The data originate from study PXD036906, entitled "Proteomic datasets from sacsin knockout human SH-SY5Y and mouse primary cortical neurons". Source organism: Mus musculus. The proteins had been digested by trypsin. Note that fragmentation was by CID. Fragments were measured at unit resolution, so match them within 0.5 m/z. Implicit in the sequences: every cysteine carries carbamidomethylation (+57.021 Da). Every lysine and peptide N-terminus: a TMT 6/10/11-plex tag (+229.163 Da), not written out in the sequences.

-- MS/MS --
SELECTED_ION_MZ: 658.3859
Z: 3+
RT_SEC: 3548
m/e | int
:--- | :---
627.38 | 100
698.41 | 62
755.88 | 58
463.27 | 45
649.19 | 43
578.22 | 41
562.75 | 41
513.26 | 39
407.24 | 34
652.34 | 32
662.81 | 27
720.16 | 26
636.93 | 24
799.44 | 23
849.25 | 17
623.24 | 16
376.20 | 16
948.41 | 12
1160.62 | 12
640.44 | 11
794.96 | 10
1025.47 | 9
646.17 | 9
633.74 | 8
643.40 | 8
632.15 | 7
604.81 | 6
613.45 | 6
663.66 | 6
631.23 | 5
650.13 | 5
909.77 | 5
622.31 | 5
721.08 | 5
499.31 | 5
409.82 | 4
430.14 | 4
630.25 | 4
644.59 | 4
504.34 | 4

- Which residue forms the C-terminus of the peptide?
  Residue: lysine (K).

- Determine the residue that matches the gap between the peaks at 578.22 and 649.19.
  Subtraction gives 70.97, which matches the residue mass of alanine (A) (71.04).

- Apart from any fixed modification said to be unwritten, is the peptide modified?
  None to report.

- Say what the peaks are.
    376.20 y1
  407.24 b5(2+)
  463.27 y2
  499.31 b2
  504.34 b7-18(2+)
  513.26 b7(2+)
  562.75 b8(2+)
  578.22 y3
  627.38 b9(2+)
  631.23 y4-18
  632.15 y4-17
  649.19 y4
  650.13 y4 iso1
  652.34 p-18(3+)
  662.81 b10(2+)
  698.41 b4 or b11(2+)
  720.16 y5
  721.08 y5 iso1
  755.88 b12(2+)
  799.44 b13(2+)
  849.25 y6
  948.41 y7
  1025.47 b7
  1160.62 y9

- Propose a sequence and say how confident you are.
  RLAQDLVVEAADSK
Assignment confidence: 0.99
Other possibilities: none

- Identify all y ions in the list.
  y1, y2, y3, y4, y5, y6, y7 and y9.

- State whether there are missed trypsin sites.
  n = 1; after R1.

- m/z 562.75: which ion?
  Identity of m/z 562.75: b8(2+) - the first 8 residues (RLAQDLVV), charge 2+.